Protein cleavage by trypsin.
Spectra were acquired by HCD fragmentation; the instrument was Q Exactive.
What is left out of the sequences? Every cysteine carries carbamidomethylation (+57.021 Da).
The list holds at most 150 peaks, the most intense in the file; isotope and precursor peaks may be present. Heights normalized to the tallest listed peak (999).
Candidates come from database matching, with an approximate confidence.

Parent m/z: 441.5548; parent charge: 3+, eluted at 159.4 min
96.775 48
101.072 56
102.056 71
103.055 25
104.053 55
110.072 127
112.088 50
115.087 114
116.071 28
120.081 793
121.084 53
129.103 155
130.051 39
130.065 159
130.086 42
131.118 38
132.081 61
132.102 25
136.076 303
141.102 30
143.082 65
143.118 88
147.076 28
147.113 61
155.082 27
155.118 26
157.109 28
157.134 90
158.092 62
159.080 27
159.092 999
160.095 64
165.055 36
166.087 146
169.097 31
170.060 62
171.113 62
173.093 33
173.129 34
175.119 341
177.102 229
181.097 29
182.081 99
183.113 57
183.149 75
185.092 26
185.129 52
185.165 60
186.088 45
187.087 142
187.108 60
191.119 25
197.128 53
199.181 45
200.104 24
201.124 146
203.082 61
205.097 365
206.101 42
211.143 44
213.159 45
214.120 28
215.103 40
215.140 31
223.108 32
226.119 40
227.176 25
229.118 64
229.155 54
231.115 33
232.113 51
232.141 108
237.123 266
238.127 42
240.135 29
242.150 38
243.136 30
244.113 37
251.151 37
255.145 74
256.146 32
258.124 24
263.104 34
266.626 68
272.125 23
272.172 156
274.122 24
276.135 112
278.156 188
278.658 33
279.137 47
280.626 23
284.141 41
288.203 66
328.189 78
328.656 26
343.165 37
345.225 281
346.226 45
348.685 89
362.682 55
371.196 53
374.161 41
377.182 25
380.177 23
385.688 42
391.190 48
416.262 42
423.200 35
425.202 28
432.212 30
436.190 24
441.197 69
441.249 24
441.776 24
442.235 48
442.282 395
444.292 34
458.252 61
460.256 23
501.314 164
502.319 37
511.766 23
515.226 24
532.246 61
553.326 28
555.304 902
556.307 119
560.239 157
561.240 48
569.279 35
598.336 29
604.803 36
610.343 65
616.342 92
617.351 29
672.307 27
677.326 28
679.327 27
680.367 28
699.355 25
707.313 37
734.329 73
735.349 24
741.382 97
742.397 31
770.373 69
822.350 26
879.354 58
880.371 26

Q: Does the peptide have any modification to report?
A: Modifications to report: none.

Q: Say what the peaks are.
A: [(112.088, "immonium R-NH3"), (120.081, "immonium F"), (121.084, "immonium F M+1"), (157.109, "y1-H2O"), (158.092, "y1-NH3"), (159.092, "immonium W"), (160.095, "immonium W M+1"), (175.119, "y1"), (232.141, "y2"), (272.125, "int DGV"), (280.626, "b4++"), (345.225, "y3"), (346.226, "y3 M+1"), (374.161, "b3"), (444.292, "y4"), (501.314, "y5"), (502.319, "y5 M+1"), (532.246, "a4"), (560.239, "b4"), (561.240, "b4 M+1"), (598.336, "y6-H2O"), (616.342, "y6"), (617.351, "y6 M+1"), (707.313, "b5"), (879.354, "b7")]

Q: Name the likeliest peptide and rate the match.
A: RCGWFDGVIGR
Est. probability: 99%

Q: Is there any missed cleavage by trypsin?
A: 1 skipped, after R1.

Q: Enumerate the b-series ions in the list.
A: b3, b4, b5 and b7.

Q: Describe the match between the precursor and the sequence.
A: +5.7 ppm, based on a calculated m/z of 441.5523.

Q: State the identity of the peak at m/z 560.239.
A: For m/z 560.239, the assignment is b4: the first 4 residues (RCGW), charge 1+.